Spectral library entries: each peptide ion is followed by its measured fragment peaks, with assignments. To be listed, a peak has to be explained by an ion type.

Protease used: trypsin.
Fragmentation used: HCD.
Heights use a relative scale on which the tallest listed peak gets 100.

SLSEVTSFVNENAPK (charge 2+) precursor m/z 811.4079
120.080 12 imm F
173.127 41 a2
201.122 40 b2
217.082 33 int SE
244.166 25 y2
270.142 16 b3-18
399.186 25 b4-18
417.205 16 b4
672.336 30 y6
771.390 31 y7
918.477 41 y8
1005.505 47 y9
1106.543 100 y10
1205.604 28 y11
Est. probability: 0.99